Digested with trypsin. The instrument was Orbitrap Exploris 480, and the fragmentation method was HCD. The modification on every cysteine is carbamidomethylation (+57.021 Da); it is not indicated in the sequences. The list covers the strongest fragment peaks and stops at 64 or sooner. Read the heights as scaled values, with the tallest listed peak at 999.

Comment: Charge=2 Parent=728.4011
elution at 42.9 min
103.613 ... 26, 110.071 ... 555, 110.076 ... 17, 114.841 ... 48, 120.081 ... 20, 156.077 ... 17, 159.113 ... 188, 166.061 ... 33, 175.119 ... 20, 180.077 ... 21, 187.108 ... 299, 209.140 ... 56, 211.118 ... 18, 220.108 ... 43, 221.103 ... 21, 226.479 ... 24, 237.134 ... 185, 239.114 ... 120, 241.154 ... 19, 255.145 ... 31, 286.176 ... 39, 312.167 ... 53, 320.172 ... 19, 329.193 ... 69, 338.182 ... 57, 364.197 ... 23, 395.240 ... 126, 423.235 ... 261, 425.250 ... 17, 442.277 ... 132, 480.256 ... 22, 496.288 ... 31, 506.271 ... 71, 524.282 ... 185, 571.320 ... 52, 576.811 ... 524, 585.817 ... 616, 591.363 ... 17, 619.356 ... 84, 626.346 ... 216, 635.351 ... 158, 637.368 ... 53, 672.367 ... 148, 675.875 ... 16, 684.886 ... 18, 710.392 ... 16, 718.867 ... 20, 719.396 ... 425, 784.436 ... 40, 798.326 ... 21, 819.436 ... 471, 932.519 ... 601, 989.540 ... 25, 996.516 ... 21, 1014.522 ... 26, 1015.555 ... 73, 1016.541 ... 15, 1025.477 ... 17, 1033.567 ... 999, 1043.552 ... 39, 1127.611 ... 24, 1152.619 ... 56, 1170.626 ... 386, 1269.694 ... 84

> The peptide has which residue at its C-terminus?
Arginine, written R.

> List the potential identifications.
1. SVVHTLFTEIGPR: very high, 99%

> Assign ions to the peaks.
Imm-H 110.07
Imm-F 120.08
a2 159.11
y1 175.12
b2 187.11
internal VH-28 209.14
internal HT-28 211.12
internal HT-18 221.10
internal VH 237.13
internal HT 239.11
y2-17 255.15
b3 286.18
y3-17 312.17
internal VHT-18 320.17
y3 329.19
internal VHT 338.18
a4 395.24
b4 423.24
y4-17 425.25
y4 442.28
a5 496.29
b5-18 506.27
b5 524.28
y5 571.32
y10-18^2 576.81
y10^2 585.82
b6-18 619.36
y11-18^2 626.35
y11^2 635.35
b6 637.37
y6 672.37
y12-18^2 675.88
y12^2 684.89
precursor-18^2 719.40
b7 784.44
y7 819.44
y8 932.52
b9-18 996.52
b9 1014.52
y9-18 1015.56
y9-17 1016.54
y9 1033.57
b10 1127.61
y10-18 1152.62
y10 1170.63
y11 1269.69

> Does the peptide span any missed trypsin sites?
The peptide contains none.

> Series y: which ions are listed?
y1, y3, y4, y5, y6, y7, y8, y9, y10, y11 and y12.